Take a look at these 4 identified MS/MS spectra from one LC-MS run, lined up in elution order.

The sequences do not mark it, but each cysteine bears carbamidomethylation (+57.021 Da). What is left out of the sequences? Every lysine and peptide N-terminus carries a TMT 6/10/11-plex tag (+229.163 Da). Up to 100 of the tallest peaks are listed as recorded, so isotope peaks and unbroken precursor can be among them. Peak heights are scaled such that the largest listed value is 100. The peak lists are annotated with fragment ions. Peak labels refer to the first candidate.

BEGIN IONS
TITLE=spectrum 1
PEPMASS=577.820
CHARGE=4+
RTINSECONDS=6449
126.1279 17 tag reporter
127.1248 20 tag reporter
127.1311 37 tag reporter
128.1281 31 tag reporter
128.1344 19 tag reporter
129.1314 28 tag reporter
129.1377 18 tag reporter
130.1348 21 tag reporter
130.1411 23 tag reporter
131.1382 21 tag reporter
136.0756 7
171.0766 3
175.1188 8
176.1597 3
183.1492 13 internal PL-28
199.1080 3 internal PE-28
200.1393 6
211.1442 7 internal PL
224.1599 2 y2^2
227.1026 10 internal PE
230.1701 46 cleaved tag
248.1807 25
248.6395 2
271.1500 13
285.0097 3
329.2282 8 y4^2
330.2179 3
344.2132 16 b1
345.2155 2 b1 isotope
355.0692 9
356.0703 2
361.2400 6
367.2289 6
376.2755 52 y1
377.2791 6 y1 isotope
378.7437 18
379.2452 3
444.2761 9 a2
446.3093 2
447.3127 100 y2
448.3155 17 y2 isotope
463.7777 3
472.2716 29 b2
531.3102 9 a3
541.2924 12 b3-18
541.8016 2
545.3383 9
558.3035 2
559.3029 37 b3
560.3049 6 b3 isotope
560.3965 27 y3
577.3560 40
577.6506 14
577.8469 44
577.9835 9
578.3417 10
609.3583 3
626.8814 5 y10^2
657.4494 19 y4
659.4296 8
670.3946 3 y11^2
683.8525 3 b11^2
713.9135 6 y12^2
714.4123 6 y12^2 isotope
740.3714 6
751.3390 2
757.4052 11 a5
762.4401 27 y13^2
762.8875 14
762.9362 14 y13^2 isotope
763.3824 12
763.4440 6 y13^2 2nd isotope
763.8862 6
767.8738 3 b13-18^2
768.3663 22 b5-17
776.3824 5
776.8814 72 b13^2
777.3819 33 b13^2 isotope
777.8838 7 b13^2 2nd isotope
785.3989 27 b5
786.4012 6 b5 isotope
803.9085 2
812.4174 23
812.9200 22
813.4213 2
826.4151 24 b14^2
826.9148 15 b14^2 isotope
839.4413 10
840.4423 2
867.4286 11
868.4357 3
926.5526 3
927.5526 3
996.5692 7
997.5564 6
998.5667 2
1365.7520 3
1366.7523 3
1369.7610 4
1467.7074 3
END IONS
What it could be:
#1 NQSPEPSSGPRGEVPLAK: 99%
Formula: C94[13C]8H168N26[15N]2O32
Calculated mass: 2307.2589 Da
Share of listed intensity explained: 70%
Backbone bonds with an ion: 13 of 17
Protein: Raftlin (RFTN1, Q14699)

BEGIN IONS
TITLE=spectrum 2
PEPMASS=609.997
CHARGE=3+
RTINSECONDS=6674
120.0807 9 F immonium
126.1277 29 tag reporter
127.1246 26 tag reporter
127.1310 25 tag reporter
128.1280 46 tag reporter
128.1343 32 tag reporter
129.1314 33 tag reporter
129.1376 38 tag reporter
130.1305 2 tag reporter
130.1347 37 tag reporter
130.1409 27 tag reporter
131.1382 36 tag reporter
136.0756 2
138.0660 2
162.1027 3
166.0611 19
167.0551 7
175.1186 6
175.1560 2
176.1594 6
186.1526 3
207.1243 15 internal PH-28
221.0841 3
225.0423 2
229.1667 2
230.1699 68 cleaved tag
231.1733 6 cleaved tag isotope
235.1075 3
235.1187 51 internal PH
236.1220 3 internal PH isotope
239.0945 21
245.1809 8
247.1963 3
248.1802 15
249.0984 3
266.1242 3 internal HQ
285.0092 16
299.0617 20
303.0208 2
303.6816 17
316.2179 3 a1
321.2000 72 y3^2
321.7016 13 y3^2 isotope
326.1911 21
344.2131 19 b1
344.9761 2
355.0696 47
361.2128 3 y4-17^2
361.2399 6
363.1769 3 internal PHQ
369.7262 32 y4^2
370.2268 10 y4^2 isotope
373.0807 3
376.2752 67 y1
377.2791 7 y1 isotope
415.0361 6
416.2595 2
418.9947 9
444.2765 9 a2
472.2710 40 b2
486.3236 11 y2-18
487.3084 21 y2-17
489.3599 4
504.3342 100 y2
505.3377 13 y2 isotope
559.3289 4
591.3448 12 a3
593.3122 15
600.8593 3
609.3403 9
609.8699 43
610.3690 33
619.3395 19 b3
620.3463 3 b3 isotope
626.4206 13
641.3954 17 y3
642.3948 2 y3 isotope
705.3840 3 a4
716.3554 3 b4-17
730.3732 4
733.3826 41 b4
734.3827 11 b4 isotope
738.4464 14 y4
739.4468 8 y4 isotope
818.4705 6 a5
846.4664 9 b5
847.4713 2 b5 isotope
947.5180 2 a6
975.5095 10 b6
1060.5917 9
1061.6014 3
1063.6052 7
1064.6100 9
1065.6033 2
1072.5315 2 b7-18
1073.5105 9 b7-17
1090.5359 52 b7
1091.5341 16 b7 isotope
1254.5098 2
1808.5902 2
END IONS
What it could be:
#1 NQFNLEDPHQK: 99%
Formula: C75[13C]8H128N20[15N]2O24
Calculated mass: 1826.9681 Da
Share of listed intensity explained: 73%
Backbone bonds with an ion: 10 of 10
Protein: cGMP-specific 3',5'-cyclic phosphodiesterase (PDE5A, O76074)

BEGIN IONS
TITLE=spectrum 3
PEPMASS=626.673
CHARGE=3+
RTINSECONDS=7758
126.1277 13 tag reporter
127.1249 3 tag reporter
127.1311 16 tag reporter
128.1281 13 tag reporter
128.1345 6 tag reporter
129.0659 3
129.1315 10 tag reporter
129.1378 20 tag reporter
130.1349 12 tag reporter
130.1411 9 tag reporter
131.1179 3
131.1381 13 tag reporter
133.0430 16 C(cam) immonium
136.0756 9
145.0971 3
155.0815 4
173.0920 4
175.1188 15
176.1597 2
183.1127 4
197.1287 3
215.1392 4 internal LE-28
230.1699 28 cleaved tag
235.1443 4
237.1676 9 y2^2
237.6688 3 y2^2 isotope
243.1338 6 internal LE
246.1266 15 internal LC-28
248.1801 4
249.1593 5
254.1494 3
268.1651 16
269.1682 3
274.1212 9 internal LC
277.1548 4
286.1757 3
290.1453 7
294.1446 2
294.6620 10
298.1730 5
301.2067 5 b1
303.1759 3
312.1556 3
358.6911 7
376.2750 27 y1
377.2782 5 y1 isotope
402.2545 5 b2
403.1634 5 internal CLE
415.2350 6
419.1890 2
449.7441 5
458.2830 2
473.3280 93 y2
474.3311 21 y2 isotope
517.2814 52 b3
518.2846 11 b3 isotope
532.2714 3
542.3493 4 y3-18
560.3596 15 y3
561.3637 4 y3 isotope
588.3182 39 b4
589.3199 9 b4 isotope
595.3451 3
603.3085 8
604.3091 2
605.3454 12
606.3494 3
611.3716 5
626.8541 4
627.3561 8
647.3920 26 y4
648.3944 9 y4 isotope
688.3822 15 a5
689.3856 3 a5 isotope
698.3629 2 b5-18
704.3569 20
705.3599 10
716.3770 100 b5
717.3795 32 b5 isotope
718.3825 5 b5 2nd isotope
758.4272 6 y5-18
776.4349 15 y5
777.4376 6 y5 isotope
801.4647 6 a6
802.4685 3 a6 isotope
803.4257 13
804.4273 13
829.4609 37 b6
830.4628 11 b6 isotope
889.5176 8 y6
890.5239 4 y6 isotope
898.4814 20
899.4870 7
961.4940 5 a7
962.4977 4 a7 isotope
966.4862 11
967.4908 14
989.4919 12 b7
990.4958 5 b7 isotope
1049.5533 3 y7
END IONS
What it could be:
#1 ATDAQLCLESSPK: 99%
Formula: C74[13C]8H138N18[15N]2O27S
Calculated mass: 1876.9970 Da
Share of listed intensity explained: 73%
Backbone bonds with an ion: 12 of 12

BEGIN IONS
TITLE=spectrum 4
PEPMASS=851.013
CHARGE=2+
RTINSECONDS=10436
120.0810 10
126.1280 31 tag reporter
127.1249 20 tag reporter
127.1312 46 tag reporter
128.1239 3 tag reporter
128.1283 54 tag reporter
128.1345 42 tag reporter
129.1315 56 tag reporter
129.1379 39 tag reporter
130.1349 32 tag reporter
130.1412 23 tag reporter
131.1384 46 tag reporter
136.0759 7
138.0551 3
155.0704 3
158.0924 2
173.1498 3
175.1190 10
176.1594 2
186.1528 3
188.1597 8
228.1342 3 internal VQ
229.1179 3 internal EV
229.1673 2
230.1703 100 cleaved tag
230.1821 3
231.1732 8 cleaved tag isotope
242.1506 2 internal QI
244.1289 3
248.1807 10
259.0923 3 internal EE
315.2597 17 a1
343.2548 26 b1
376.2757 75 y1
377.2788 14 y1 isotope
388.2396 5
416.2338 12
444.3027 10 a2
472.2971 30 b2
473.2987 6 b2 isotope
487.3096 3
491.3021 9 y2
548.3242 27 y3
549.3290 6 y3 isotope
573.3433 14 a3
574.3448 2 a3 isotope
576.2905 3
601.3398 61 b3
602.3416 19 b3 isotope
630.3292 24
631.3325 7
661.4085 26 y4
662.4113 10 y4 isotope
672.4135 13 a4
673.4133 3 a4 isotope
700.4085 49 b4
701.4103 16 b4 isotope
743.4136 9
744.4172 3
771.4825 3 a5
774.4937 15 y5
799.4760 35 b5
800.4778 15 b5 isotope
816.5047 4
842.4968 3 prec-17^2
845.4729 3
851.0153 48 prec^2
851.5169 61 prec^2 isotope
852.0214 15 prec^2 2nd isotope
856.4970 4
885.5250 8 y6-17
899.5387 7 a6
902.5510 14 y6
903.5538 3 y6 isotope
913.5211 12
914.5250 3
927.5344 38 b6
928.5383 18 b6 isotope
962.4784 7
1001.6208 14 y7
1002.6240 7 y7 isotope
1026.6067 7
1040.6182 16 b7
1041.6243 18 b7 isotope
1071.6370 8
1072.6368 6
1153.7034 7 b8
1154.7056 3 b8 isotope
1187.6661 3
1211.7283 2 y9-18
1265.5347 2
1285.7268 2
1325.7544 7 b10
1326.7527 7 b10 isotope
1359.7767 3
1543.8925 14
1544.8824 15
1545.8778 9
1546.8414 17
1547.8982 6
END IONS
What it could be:
#1 LEEVVQILGDK: 99%
Formula: C71[13C]8H135N15[15N]2O23
Calculated mass: 1700.0126 Da
Share of listed intensity explained: 83%
Backbone bonds with an ion: 10 of 10
Protein: Inosine triphosphate pyrophosphatase (ITPA, Q9BY32)

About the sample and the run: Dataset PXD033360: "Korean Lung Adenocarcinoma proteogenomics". Species sampled: Homo sapiens. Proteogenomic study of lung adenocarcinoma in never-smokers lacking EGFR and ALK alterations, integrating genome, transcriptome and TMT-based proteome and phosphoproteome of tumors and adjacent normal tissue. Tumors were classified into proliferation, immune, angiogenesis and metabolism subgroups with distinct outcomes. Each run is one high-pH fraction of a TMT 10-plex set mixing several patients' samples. Digestion was done with trypsin. Mass spectrometer Q Exactive, fragmentation HCD.